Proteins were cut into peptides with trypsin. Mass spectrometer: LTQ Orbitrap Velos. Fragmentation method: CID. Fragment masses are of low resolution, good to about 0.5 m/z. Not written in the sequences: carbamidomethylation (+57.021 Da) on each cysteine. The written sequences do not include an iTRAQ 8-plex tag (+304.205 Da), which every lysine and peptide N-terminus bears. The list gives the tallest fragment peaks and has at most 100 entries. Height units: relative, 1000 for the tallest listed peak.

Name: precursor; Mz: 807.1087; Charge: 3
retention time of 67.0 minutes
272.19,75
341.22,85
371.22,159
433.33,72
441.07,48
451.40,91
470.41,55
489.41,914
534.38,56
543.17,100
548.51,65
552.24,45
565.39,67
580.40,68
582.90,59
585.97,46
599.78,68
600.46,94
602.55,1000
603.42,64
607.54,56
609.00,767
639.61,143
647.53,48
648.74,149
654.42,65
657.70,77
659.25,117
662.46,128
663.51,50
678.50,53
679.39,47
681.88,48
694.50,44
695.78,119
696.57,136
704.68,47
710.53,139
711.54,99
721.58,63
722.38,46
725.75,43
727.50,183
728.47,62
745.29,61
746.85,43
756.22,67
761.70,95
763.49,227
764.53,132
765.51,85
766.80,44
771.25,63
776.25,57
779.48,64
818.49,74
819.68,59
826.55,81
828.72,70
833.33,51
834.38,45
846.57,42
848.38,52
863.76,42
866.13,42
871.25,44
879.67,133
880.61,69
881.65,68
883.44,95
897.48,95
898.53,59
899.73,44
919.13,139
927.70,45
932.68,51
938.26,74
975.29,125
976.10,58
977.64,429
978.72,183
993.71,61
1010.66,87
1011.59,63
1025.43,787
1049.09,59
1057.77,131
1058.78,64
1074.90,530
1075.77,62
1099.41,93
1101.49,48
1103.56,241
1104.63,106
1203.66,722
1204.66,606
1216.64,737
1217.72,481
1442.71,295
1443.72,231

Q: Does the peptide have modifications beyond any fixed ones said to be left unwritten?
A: No modification to report.

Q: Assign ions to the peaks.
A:
272.19  y(2)
371.22  y(3)
470.41  y(4)
654.42  y(6)
977.64  y(9)
489.41  y(9)(2+)
1203.66  y(11)
602.55  y(11)(2+)
659.25  y(12)(2+)
879.67  y(16)(2+)
433.33  b(1)
534.38  b(2)
662.46  b(3)
763.49  b(4)
1103.56  b(7)
1216.64  b(8)
609.00  b(8)(2+)
1442.71  b(10)
883.44  b(13)(2+)
919.13  b(14)(2+)
1025.43  b(16)(2+)
1074.90  b(17)(2+)
565.39  y(5)-H2O
663.51  b(3) isotope
764.53  b(4) isotope
978.72  y(9) isotope
1104.63  b(7) isotope
1204.66  y(11) isotope
1217.72  b(8) isotope
1443.72  b(10) isotope

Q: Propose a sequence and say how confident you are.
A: QTQTPDQLPEPPEALVVPR - firm, 99%

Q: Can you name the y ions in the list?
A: y2, y3, y4, y6, y9, y11, y12 and y16.

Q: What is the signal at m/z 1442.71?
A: The peak at m/z 1442.71 belongs to b(10), i.e. the first 10 residues (QTQTPDQLPE), charge 1+.

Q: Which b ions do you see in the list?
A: b1, b2, b3, b4, b7, b8, b10, b13, b14, b16 and b17.